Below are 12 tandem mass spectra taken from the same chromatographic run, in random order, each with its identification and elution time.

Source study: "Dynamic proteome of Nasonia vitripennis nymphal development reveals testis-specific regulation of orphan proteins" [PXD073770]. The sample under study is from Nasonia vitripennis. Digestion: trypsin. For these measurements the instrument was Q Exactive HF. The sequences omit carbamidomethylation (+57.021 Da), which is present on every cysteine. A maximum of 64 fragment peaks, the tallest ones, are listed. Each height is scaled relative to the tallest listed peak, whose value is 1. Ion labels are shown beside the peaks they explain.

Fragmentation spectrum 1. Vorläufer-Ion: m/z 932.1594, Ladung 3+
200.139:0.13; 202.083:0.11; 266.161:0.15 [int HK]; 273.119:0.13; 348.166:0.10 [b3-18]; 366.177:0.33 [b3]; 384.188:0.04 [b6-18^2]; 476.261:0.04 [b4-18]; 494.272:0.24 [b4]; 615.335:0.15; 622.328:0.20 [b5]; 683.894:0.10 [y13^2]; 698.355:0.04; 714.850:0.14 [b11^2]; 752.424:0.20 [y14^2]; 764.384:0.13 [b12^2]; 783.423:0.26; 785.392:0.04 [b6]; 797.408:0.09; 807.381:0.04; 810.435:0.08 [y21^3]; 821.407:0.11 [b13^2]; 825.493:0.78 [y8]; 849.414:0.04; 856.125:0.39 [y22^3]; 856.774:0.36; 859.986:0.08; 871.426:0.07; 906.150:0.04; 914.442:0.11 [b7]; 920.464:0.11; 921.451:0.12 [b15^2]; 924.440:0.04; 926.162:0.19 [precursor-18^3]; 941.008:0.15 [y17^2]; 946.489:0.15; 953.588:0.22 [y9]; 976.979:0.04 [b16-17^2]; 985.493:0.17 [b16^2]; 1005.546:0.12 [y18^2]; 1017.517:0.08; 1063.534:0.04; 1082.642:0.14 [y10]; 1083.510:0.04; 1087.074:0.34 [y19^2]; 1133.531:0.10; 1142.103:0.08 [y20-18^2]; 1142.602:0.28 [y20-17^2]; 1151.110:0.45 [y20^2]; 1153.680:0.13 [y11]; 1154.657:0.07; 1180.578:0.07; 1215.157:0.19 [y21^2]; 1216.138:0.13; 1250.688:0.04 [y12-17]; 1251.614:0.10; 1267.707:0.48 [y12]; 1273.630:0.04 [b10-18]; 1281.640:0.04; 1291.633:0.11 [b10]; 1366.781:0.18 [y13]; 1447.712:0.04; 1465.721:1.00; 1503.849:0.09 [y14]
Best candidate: LDHKQYEYTIHVNAEKPVQGAVVR
ID confidence: 0.99
Alternatives: none
tR = 38.9 min

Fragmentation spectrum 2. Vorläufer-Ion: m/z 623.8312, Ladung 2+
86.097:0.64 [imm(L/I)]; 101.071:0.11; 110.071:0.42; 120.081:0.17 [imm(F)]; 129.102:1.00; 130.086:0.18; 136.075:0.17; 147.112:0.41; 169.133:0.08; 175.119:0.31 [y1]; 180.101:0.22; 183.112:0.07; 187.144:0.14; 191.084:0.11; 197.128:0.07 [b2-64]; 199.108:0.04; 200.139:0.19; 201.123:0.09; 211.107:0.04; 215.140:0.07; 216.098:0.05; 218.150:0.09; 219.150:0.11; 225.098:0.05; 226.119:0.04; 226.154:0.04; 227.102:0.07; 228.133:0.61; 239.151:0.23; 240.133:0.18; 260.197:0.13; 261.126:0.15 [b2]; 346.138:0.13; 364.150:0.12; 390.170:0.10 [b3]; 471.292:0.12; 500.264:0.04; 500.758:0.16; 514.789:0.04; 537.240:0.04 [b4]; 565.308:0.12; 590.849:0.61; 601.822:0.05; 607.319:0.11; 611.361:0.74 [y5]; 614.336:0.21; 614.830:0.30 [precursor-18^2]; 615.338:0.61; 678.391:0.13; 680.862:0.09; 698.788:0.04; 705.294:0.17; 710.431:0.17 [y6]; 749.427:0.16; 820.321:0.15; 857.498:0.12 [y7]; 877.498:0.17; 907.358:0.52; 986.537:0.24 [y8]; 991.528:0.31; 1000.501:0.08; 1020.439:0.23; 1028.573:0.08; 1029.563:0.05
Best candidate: LM[+15.9949]EFVPPNKR
ID confidence: 0.90
Alternatives: none
Probable second peptide in the scan: INISDGSCPER, charge 2, m/z 624.29; its peaks: b2 228.133, y6 705.294, y7 820.321, y8 907.358, y9 1020.439
tR = 29.3 min

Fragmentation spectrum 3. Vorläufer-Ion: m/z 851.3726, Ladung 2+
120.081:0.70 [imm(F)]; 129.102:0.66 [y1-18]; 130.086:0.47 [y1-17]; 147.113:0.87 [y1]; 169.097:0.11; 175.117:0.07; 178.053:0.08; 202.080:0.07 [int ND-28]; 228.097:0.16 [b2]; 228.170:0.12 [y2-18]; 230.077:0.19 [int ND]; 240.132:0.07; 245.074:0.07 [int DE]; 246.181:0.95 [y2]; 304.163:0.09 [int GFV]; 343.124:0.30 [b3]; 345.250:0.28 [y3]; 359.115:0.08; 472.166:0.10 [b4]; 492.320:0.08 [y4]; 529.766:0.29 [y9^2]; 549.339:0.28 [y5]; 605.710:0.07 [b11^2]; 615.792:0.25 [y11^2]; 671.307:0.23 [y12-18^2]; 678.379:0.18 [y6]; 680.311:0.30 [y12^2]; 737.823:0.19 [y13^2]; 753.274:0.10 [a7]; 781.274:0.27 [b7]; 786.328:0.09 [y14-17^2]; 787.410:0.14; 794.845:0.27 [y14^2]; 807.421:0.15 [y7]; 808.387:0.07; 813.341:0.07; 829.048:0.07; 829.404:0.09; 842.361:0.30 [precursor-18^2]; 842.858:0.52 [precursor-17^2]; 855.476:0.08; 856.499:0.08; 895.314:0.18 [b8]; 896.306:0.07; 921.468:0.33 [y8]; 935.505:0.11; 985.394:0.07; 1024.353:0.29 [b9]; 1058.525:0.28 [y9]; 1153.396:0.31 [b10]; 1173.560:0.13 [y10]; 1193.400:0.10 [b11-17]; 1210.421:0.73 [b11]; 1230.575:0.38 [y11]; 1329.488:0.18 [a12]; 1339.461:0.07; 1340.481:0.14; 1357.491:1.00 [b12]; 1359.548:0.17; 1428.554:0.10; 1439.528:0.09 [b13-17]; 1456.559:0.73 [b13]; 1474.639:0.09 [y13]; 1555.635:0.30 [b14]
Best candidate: [+42.0106]-ANDEGDHNEEGFVVK
ID confidence: 0.99
Alternatives: none
tR = 42.8 min

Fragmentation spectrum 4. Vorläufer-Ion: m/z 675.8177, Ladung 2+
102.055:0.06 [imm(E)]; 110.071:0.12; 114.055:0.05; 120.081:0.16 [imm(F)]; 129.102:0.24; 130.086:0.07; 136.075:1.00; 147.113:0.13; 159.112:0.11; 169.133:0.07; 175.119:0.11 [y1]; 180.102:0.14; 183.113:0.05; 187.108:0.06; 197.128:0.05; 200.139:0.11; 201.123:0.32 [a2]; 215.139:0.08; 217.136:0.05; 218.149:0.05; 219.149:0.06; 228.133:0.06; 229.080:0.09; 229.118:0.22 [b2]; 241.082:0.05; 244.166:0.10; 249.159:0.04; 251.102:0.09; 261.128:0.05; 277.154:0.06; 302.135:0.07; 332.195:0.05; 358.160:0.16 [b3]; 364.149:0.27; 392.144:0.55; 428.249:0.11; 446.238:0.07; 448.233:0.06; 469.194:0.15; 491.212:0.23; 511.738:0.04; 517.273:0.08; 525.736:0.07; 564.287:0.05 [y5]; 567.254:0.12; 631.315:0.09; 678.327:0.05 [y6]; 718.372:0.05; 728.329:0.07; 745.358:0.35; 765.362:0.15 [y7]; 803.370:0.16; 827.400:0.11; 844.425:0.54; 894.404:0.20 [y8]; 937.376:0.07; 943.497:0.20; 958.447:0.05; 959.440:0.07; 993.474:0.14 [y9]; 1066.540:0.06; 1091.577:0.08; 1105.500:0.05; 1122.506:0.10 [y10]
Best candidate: DLEVESNGFNAR
ID confidence: 0.99
Alternatives: none
tR = 49.2 min

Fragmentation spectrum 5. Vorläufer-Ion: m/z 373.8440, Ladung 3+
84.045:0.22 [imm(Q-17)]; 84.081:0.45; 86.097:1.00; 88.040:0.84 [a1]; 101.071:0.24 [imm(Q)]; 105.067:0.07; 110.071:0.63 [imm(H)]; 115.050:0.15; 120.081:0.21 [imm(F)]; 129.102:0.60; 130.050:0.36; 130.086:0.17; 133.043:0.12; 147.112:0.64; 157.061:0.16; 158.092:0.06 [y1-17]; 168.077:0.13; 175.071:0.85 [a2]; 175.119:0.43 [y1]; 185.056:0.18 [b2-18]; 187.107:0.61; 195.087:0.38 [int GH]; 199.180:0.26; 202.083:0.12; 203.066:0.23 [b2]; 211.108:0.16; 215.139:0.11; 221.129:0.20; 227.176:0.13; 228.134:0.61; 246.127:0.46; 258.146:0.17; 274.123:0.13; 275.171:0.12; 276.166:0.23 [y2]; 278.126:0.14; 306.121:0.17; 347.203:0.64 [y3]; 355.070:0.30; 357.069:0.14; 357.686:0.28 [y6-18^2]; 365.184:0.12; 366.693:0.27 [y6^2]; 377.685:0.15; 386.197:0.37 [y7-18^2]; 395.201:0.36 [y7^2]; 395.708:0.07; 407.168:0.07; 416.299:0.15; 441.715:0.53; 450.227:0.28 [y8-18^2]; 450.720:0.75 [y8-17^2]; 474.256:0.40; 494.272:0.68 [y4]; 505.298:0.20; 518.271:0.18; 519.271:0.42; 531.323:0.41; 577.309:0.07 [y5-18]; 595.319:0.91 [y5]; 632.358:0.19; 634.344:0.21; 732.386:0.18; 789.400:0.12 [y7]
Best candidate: DSQGHTFATR
ID confidence: 0.99
Alternatives: none
tR = 14.0 min

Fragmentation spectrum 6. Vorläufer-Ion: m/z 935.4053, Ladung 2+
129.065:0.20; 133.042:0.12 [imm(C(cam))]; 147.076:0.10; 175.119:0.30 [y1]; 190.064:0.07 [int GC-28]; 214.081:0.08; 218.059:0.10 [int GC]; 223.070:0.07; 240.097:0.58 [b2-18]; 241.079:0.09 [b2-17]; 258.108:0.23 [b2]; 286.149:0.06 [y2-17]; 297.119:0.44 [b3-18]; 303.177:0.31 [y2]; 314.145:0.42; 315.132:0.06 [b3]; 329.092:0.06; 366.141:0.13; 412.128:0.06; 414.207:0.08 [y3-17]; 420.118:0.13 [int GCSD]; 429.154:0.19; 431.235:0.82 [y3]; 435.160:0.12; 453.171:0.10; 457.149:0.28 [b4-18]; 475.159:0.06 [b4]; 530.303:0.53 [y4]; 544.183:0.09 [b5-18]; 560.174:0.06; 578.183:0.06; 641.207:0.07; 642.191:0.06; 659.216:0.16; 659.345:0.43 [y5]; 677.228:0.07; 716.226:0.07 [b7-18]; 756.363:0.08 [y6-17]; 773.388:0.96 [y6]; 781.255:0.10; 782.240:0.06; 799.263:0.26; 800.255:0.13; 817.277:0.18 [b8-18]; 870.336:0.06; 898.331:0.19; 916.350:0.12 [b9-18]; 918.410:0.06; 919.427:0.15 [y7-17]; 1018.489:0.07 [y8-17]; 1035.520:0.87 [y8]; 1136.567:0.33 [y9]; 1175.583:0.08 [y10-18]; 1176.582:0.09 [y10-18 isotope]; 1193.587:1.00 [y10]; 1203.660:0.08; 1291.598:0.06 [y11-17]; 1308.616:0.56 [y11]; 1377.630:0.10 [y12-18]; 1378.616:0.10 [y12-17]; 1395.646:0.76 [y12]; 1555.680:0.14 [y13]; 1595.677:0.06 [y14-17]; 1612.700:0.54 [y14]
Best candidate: EQGCSDGTVYNEVQQR
ID confidence: 0.99
Alternatives: none
tR = 34.1 min

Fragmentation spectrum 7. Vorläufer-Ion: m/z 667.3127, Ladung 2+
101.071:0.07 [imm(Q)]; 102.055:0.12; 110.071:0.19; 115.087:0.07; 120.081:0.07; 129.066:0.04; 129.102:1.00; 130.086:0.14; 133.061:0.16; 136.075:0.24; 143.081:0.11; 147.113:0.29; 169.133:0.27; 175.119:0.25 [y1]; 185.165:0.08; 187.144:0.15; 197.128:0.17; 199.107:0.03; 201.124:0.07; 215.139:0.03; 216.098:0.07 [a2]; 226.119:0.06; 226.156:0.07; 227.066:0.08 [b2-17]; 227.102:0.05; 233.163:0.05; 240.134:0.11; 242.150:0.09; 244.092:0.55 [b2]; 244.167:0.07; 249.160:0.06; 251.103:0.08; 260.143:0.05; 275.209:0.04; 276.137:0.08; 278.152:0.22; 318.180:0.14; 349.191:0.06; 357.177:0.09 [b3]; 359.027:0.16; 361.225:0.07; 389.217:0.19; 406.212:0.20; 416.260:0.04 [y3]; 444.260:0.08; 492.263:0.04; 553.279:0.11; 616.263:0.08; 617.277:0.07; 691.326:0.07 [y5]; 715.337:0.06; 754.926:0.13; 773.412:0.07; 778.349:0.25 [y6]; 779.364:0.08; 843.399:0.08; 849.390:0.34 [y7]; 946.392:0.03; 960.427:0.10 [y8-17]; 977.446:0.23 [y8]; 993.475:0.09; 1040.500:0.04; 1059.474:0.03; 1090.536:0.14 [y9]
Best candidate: DQLQASCDLQR
ID confidence: 0.99
Alternatives: none
tR = 33.0 min

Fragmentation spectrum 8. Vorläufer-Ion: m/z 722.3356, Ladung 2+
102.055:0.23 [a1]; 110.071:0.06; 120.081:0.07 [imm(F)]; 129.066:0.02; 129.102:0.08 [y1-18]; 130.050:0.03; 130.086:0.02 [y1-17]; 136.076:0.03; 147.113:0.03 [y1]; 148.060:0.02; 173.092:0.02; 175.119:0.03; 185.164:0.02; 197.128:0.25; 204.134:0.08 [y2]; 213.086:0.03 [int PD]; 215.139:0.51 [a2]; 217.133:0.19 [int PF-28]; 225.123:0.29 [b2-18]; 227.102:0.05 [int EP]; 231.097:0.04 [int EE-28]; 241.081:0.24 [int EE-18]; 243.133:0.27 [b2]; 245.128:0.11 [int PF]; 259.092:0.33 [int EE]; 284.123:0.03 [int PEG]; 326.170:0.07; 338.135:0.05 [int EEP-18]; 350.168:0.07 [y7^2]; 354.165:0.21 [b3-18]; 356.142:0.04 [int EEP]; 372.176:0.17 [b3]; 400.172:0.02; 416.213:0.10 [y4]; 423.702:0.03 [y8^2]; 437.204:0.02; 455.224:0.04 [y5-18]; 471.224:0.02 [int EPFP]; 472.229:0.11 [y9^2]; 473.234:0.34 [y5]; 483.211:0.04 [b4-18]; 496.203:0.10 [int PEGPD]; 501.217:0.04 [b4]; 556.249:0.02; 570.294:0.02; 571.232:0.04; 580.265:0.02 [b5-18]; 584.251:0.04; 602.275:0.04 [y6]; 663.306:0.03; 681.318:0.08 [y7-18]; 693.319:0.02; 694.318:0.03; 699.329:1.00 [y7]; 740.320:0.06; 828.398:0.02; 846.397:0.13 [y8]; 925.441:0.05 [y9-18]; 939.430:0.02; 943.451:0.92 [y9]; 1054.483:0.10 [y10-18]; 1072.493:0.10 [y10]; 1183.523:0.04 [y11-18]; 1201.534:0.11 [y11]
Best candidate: ELEEPFPEGPDGK
ID confidence: 0.99
Alternatives: none
tR = 52.7 min

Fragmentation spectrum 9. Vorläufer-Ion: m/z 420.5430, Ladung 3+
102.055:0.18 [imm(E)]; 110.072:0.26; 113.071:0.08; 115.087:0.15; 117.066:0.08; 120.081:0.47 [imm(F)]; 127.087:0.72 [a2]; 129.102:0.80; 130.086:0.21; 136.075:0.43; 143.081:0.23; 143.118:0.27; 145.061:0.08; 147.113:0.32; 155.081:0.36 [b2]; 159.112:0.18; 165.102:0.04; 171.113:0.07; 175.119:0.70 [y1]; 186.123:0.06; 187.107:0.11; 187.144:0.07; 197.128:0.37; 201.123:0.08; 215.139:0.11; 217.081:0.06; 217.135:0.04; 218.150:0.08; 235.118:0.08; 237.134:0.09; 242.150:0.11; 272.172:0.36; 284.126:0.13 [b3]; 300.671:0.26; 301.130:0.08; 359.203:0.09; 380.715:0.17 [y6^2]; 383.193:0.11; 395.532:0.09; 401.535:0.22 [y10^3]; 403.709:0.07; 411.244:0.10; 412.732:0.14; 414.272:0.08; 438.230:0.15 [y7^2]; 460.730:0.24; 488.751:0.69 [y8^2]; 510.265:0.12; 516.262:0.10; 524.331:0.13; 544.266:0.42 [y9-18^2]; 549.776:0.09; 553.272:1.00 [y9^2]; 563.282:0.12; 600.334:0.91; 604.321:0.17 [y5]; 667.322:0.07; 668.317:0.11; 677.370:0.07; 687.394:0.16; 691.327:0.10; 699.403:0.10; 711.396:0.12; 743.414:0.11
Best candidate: GPETDRPNFAR
ID confidence: 0.99
Alternatives: none
tR = 22.6 min

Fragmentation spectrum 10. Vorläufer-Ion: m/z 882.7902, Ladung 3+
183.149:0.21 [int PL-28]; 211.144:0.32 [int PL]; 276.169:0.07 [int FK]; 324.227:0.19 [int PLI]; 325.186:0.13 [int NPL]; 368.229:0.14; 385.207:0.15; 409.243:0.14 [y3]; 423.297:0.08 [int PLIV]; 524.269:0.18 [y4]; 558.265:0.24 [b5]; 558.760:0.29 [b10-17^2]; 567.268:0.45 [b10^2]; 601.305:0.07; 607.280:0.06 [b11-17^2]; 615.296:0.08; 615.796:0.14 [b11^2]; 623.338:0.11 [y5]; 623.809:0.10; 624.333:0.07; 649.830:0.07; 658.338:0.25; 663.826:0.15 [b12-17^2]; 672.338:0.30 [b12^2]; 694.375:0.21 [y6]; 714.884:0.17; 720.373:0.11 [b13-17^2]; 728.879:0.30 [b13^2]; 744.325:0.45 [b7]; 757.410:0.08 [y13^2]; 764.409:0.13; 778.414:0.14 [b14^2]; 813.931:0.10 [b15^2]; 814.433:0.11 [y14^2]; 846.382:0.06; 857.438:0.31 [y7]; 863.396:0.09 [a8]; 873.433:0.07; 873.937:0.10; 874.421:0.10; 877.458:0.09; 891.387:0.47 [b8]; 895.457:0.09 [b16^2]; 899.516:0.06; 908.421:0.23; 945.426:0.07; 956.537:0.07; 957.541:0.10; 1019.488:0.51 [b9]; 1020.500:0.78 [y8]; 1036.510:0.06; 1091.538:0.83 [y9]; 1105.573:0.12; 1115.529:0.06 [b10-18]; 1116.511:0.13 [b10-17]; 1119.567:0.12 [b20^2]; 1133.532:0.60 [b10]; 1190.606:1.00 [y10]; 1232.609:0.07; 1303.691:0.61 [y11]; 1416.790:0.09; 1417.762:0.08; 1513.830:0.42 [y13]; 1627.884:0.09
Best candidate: TRDNAGEFKNPLIVAYYAVDYVK
ID confidence: 0.99
Alternatives: none
tR = 81.0 min

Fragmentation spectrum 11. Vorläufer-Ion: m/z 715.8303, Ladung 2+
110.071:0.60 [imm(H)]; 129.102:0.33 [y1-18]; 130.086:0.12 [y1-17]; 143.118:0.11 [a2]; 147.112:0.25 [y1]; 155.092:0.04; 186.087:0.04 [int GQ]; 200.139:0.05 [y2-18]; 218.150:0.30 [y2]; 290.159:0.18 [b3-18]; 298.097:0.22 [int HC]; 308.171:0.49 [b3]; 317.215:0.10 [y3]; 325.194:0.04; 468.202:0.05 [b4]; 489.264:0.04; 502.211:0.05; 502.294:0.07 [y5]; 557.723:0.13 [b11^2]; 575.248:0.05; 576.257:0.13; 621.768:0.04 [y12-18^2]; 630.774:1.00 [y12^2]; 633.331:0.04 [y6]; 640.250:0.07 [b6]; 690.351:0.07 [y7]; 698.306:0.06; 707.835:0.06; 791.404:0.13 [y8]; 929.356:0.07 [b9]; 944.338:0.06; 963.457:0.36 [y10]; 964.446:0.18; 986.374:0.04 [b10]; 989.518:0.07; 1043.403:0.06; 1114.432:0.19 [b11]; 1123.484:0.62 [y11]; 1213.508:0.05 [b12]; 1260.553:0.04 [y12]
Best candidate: AVHCGDTGMGQVAK
ID confidence: 0.99
Alternatives: none
tR = 17.3 min

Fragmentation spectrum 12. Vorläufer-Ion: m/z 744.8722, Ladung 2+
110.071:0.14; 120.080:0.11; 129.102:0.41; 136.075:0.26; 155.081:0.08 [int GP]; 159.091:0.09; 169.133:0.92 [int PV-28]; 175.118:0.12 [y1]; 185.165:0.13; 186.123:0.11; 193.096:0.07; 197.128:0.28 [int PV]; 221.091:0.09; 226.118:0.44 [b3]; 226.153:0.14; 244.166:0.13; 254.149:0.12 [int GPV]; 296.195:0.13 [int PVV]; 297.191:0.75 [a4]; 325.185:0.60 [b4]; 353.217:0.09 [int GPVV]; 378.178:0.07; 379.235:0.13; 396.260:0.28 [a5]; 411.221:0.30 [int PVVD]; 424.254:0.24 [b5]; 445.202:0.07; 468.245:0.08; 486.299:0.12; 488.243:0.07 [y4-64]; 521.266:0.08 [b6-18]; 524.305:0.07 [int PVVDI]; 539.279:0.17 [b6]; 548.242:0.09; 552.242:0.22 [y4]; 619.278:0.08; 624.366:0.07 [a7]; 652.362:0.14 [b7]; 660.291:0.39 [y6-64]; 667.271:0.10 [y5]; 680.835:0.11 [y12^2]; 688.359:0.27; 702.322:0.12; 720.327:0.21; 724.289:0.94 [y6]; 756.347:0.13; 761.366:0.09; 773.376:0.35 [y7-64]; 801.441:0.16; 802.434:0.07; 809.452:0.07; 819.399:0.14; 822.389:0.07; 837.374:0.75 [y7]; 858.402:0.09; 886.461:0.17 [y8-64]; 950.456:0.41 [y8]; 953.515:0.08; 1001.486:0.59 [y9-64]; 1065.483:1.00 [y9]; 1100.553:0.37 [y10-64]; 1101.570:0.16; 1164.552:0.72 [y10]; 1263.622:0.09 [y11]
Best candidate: AGPVVDILGDEM[+15.9949]TR
ID confidence: 0.99
Alternatives: none
tR = 64.2 min